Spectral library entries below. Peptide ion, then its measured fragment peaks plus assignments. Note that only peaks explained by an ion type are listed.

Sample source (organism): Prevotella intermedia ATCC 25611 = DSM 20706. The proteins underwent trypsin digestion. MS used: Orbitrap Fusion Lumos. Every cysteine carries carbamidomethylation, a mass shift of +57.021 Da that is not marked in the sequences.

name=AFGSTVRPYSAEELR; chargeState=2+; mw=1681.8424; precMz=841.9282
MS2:
> 112.0869 ... 37 (immonium R-NH3)
> 120.0806 ... 113 (immonium F)
> 158.0923 ... 94 (y1-NH3)
> 175.1189 ... 534 (y1)
> 191.1179 ... 280 (a2)
> 219.1129 ... 140 (b2)
> 271.1768 ... 137 (y2-NH3)
> 276.1345 ... 66 (b3)
> 288.2033 ... 999 (y2)
> 417.2458 ... 214 (y3)
> 446.2036 ... 68 (b5-H2O)
> 704.3597 ... 70 (y6)
> 719.3838 ... 220 (b7)
> 832.9235 ... 310 (p-H2O^2)
> 833.4233 ... 428 (p-H2O^2 M+1)
> 964.4731 ... 787 (y8)
> 1066.5272 ... 39 (b10)
> 1103.5471 ... 266 (y9-NH3)
> 1137.5657 ... 54 (b11)
> 1202.6143 ... 85 (y10-NH3)
> 1238.6146 ... 77 (a12)
> 1266.6108 ... 284 (b12)
> 1303.6605 ... 47 (y11-NH3)
> 1304.6653 ... 63 (y11-NH3 M+1)
> 1367.6582 ... 245 (a13)
> 1395.6517 ... 619 (b13)
> 1447.7184 ... 118 (y13-NH3)
> 1480.7433 ... 103 (a14)
> 1508.7347 ... 110 (b14)
$$$$
ID confidence: 0.99

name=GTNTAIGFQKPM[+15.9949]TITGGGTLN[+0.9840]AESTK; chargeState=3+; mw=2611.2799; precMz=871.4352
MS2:
> 129.1022 ... 303 (y1-H2O)
> 198.0873 ... 203 (internal-TN-H2O)
> 205.0973 ... 166 (internal-GF)
> 216.0980 ... 381 (internal-TN)
> 248.1606 ... 141 (y2)
> 255.1092 ... 166 (b3-H2O)
> 257.1609 ... 156 (internal-QK)
> 276.1348 ... 178 (internal-FQ)
> 333.1562 ... 252 (internal-GFQ)
> 335.1930 ... 300 (y3)
> 356.1569 ... 273 (b4-H2O)
> 374.1678 ... 251 (b4)
> 427.1942 ... 689 (b5-H2O)
> 445.2050 ... 336 (b5)
> 446.2397 ... 154 (internal-IGFQ)
> 464.2362 ... 270 (y4)
> 535.2731 ... 891 (y5)
> 540.2786 ... 235 (b6-H2O)
> 541.2671 ... 160 (b6-NH3)
> 650.3002 ... 922 (y6)
> 763.3849 ... 199 (y7)
> 861.9332 ... 161 (y17^2)
> 862.4347 ... 210 (y17^2 M+1)
> 978.4751 ... 226 (y10)
> 1028.0107 ... 598 (y20^2)
> 1035.4973 ... 598 (y11)
> 1052.5504 ... 165 (y21-CH4SO^2)
> 1084.5513 ... 343 (y21^2)
> 1136.5448 ... 999 (y12)
> 1249.6285 ... 155 (y13)
> 1530.7648 ... 552 (y16-CH4SO)
> 1594.7643 ... 512 (y16)
$$$$
ID confidence: 0.95
Could also be: GTNTAIGFQKP[+15.9949]MTITGGGTLN[+0.9840]AESTK (confidence 0.05)